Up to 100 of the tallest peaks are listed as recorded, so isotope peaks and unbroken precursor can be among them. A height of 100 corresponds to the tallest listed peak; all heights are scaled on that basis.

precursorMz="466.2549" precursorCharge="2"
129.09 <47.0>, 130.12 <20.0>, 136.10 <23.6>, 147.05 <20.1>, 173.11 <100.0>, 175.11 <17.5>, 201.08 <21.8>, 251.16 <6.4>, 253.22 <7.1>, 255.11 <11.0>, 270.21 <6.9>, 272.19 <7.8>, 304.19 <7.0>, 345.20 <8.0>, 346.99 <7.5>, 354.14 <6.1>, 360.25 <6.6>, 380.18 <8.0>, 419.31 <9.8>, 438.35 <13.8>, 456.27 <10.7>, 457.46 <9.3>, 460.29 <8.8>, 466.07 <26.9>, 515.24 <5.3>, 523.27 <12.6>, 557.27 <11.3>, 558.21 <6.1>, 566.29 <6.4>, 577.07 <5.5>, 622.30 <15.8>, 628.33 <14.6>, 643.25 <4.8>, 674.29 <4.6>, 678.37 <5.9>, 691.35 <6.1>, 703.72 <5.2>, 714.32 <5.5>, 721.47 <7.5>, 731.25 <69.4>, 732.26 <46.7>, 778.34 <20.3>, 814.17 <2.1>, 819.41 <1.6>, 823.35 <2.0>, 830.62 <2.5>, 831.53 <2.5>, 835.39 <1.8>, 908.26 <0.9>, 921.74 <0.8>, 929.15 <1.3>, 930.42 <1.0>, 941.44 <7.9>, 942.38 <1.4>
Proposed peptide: TVCATALPR
P(correct): 0.99
Alternative assignments: n/a
Modified residues: none; Formula: C39H70N12O12S; Calculated monoisotopic mass: 930.4957 Da; Mass error: -0.5 ppm; Residues the ladder does not order: T1-V2, A6-L7
Matched peaks: y1 +R (175.11), y2 +P (272.19), y4 +AL (456.27), y5 +T (557.27), y6 +A (628.33), y7 +C (731.25), b2 +TV (201.08), b3 +C (304.19), y2-NH3 (255.11), y7-NH3 (714.32), b7-NH3 (643.25), a2 (173.11)

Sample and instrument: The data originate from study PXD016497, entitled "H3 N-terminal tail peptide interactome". The sample was taken from Xenopus laevis. Experimental condition: material: egg extract; extract: biotinylated H3.3 N-terminal tail peptide pull-down, streptavidin beads. The protease here was trypsin. The measurements used Orbitrap Fusion as the mass spectrometer and HCD for fragmentation. Fragment masses are of low resolution, good to about 0.5 m/z.